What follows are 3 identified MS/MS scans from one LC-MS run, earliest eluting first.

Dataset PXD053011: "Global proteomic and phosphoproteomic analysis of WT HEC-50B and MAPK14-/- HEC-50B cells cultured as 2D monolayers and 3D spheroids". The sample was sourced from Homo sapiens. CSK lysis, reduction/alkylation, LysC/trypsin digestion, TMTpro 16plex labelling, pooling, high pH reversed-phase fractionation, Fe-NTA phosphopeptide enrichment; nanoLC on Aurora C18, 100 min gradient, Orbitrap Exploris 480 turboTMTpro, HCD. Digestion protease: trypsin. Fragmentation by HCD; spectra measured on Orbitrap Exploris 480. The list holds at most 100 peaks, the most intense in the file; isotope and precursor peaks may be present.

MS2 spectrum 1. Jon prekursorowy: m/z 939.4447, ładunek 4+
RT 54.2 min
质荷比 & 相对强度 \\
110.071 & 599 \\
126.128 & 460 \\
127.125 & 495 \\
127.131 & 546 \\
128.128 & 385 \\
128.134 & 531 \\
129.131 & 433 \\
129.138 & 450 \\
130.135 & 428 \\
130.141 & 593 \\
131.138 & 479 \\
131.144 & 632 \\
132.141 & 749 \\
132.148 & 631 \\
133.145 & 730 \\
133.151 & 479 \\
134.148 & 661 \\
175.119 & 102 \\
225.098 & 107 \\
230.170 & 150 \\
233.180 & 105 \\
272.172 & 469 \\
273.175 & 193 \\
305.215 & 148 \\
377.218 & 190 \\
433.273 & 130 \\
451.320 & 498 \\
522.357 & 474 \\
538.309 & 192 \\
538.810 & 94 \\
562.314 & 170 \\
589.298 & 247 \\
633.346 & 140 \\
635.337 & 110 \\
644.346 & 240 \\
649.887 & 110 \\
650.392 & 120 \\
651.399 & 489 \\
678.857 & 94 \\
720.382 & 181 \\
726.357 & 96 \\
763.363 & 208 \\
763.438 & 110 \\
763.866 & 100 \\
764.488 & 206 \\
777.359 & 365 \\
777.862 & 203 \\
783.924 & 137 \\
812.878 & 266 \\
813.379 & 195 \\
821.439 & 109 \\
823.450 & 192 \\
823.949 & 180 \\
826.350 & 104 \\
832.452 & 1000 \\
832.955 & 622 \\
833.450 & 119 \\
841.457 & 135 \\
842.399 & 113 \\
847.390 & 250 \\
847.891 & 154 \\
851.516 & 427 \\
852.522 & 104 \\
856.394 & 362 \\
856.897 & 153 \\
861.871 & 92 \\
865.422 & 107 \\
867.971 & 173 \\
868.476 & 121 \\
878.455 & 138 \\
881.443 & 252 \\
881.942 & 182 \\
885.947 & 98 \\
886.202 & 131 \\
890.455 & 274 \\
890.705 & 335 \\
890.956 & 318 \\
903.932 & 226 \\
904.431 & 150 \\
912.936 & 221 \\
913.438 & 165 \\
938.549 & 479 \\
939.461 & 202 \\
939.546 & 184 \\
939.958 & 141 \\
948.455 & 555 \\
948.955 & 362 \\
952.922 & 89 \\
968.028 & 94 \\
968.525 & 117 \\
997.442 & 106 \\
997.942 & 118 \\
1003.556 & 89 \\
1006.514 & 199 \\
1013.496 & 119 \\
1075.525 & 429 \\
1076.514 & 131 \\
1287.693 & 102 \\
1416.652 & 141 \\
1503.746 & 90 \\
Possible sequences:
1. [TMTpro]-QEASTGQS[Phospho]PEDHASLAPPLS[Phospho]PDHSSLEAK[TMTpro] (prob. 0.99)
Chemical formula: C141[13C]14H248N38[15N]4O61P2 | Matched intensity: 77% | Protein match: Nestin (NES, P48681) | Stretches of unproven order: S8-H12, S14-A16, P17-S20, P21-D22, H23-S24
Assignments:
mz,ion
110.071,immonium H
126.128,reporter ion
127.125,reporter ion
127.131,reporter ion
128.128,reporter ion
128.134,reporter ion
129.131,reporter ion
129.138,reporter ion
130.135,reporter ion
130.141,reporter ion
131.138,reporter ion
131.144,reporter ion
132.141,reporter ion
132.148,reporter ion
133.145,reporter ion
133.151,reporter ion
134.148,reporter ion
225.098,internal HS
305.215,tag ion
433.273,b1
451.320,y1
522.357,y2
538.309,y7²⁺
538.810,y7²⁺ 13C
562.314,b2
633.346,b3
635.337,y9-H2O²⁺
644.346,y9²⁺
651.399,y3
678.857,y10-H3PO4²⁺
720.382,b4
764.488,y4
777.359,b12-H3PO4²⁺
777.862,b12-H3PO4²⁺ 13C
783.924,y12-H3PO4²⁺
812.878,b13-H3PO4²⁺
813.379,b13-H3PO4²⁺ 13C
821.439,b5
826.350,b12²⁺
832.452,y13-H3PO4²⁺
832.955,y13-H3PO4²⁺ 13C
833.450,y13-H3PO4²⁺ 13C2
851.516,y5
852.522,y5 13C
856.394,b14-H3PO4²⁺
856.897,b14-H3PO4²⁺ 13C
861.871,b13²⁺
867.971,y14-H3PO4²⁺
868.476,y14-H3PO4²⁺ 13C
878.455,b6
881.443,y13²⁺
881.942,y13²⁺ 13C
912.936,b15-H3PO4²⁺
913.438,b15-H3PO4²⁺ 13C
948.455,b16-H3PO4²⁺
948.955,b16-H3PO4²⁺ 13C
952.922,b15-H2O²⁺
968.028,y16-H3PO4²⁺
968.525,y16-H3PO4²⁺ 13C
997.442,b16²⁺
997.942,b16²⁺ 13C
1003.556,y17-H3PO4²⁺
1006.514,b7
1075.525,b8-H3PO4
1287.693,y9
1416.652,b11-H3PO4

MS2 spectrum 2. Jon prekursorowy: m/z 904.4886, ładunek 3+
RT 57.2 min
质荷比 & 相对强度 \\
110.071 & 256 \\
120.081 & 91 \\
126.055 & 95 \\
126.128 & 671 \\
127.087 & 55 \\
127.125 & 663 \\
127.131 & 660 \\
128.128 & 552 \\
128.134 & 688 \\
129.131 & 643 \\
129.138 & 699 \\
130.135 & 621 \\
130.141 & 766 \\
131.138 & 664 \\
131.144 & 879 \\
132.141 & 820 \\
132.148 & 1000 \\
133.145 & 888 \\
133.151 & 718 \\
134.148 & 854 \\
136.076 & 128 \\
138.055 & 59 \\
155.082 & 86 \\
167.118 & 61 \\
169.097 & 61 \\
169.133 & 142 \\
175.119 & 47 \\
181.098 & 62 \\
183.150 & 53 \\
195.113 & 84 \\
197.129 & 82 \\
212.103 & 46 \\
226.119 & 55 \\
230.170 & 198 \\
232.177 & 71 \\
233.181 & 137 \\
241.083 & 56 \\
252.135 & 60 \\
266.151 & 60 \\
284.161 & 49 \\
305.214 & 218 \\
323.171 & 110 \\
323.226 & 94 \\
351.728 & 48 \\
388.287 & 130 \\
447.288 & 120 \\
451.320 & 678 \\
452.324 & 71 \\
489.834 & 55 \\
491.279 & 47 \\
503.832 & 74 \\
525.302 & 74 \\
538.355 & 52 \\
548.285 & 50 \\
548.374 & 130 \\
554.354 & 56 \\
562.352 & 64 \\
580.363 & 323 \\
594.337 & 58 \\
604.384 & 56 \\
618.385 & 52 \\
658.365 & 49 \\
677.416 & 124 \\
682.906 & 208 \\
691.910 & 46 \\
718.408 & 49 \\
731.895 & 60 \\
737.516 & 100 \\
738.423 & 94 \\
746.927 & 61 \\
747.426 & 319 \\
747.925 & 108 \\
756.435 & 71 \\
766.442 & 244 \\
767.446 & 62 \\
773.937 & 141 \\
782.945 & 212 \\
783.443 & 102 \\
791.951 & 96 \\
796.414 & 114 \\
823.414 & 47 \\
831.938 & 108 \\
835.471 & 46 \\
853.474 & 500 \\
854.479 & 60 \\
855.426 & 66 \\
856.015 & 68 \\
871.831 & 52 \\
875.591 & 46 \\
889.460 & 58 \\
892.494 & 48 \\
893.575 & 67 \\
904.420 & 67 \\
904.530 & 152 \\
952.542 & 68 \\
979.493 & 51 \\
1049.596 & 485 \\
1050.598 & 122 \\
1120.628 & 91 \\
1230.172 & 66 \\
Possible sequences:
1. [TMTpro]-K[TMTpro]SS[Phospho]LTQEEAPVSWEK[TMTpro] (prob. 0.85)
2. [TMTpro]-K[TMTpro]S[Phospho]SLTQEEAPVSWEK[TMTpro] (prob. 0.15)
Localization is not certain.
Chemical formula: C99[13C]21H195N22[15N]6O39P | Matched intensity: 82% | Protein match: Putative Polycomb group protein ASXL2 (ASXL2, Q76L83) | Stretches of unproven order: S2-E7
Assignments (top candidate):
mz,ion
126.128,reporter ion
127.125,reporter ion
127.131,reporter ion
128.128,reporter ion
128.134,reporter ion
129.131,reporter ion
129.138,reporter ion
130.135,reporter ion
130.141,reporter ion
131.138,reporter ion
131.144,reporter ion
132.141,reporter ion
132.148,reporter ion
133.145,reporter ion
133.151,reporter ion
134.148,reporter ion
169.097,internal AP
169.133,internal PV-CO
197.129,internal PV
266.151,internal PVS-H2O
284.161,internal PVS
305.214,tag ion
447.288,b3-H3PO4²⁺
451.320,y1
452.324,y1 13C
503.832,b4-H3PO4²⁺
525.302,y6²⁺
554.354,b5-H3PO4²⁺
562.352,y2-H2O
580.363,y2
594.337,b5-H2O²⁺
618.385,b6-H3PO4²⁺
658.365,b6-H2O²⁺
682.906,b7-H3PO4²⁺
731.895,b7²⁺
737.516,b1
747.426,b8-H3PO4²⁺
747.925,b8-H3PO4²⁺ 13C
766.442,y3
767.446,y3 13C
782.945,b9-H3PO4²⁺
783.443,b9-H3PO4²⁺ 13C
796.414,b8²⁺
823.414,b9-NH3²⁺
831.938,b9²⁺
835.471,y4-H2O
853.474,y4
854.479,y4 13C
871.831,parent-H3PO4³⁺
893.575,b3-H3PO4
952.542,y5
1049.596,y6
1050.598,y6 13C
1120.628,y7

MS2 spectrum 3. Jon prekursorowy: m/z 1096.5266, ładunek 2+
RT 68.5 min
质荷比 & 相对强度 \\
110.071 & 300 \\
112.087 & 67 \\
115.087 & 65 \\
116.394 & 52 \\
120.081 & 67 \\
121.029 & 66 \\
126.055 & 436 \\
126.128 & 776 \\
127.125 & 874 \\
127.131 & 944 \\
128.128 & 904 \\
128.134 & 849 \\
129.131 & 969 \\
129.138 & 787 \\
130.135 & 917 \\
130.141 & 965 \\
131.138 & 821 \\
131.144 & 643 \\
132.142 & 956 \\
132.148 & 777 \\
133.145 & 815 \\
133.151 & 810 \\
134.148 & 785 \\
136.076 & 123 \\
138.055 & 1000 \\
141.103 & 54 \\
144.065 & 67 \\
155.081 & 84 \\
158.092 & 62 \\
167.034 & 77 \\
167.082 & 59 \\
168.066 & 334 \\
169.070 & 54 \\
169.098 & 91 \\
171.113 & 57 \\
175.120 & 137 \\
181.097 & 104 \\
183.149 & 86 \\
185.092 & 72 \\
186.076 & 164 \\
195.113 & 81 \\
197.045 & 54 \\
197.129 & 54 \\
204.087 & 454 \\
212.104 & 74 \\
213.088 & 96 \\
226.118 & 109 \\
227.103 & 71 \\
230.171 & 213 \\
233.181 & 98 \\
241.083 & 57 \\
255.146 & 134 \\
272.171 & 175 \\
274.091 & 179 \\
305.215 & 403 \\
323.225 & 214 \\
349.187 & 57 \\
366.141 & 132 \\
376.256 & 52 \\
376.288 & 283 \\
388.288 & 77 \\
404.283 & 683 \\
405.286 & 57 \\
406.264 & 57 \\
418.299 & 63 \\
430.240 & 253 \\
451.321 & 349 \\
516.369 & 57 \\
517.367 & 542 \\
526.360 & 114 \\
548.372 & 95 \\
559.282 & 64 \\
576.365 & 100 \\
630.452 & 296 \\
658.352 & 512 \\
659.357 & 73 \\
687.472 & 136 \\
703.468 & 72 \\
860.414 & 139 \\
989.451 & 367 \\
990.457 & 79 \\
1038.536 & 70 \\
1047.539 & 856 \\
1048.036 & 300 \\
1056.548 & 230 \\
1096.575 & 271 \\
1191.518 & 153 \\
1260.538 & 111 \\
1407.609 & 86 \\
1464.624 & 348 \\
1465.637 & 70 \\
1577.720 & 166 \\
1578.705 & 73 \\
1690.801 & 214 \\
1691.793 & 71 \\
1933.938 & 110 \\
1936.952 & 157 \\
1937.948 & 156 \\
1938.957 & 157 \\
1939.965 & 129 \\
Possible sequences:
1. [TMTpro]-VLLGFS[Phospho]SDESDVEASPR (prob. 0.95)
Chemical formula: C85[13C]7H148N21[15N]2O36P | Matched intensity: 73% | Protein match: Inner nuclear membrane protein Man1 (LEMD3, Q9Y2U8) | Stretches of unproven order: F5-S6, S7-D8, S10-D11, A14-S15
Assignments:
mz,ion
112.087,immonium R-NH3
120.081,immonium F
126.128,reporter ion
127.125,reporter ion
127.131,reporter ion
128.128,reporter ion
128.134,reporter ion
129.131,reporter ion
129.138,reporter ion
130.135,reporter ion
130.141,reporter ion
131.138,reporter ion
131.144,reporter ion
132.142,reporter ion
132.148,reporter ion
133.145,reporter ion
133.151,reporter ion
134.148,reporter ion
158.092,y1-NH3
167.082,internal SP-H2O
171.113,internal LG
175.120,y1
185.092,internal SP
255.146,y2-NH3
272.171,y2
305.215,tag ion
376.288,a1
404.283,b1
405.286,b1 13C
430.240,y4
517.367,b2
559.282,y5
630.452,b3
658.352,y6
659.357,y6 13C
687.472,b4
860.414,y8
989.451,y9
990.457,y9 13C
1047.539,parent-H3PO4²⁺
1048.036,parent-H3PO4²⁺ 13C
1191.518,y11
1260.538,y12-H3PO4
1407.609,y13-H3PO4
1464.624,y14-H3PO4
1465.637,y14-H3PO4 13C
1577.720,y15-H3PO4
1690.801,y16-H3PO4
1691.793,y16-H3PO4 13C